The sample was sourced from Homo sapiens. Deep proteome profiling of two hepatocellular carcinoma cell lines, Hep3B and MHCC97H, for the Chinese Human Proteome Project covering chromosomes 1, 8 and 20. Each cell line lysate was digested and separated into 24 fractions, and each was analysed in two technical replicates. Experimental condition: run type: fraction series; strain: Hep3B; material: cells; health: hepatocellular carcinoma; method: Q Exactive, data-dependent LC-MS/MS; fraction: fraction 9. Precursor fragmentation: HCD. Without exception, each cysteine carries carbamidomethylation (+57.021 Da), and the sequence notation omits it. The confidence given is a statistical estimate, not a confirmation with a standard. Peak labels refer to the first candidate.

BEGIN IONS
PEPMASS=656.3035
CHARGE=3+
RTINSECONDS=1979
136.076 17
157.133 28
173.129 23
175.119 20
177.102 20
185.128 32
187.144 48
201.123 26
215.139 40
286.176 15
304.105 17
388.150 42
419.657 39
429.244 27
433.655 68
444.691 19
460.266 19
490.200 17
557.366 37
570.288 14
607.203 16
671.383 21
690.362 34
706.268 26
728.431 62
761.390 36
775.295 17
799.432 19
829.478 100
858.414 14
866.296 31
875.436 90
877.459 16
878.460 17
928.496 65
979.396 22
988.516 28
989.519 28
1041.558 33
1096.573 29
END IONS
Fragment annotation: {"y1": 175.119, "y3": 460.266, "y5": 690.362, "y6": 761.390, "y7": 875.436, "y8": 988.516, "b5": 607.203, "b5(2+)": 304.105, "b6": 706.268, "b7": 866.296, "b7(2+)": 433.655, "b8": 979.396, "b8(2+)": 490.200, "y7-NH3": 858.414, "y8 iso1": 989.519}
Suggested sequence: HCHGDVCILNATEWVR
Certainty: 0.99
Modifications: only the fixed ones | Chemical formula: C83H127N27O25S2 | Theoretical neutral mass: 1965.8938 Da | Matched intensity: 37% | From protein: RWD domain-containing protein 2B (RWDD2B, P57060) | Location: 144-159 | Protein's organism: Homo sapiens | Precursor neutral mass: 1965.889 Da | Order taken from the database: H1-D5, T12-E13, W14-V15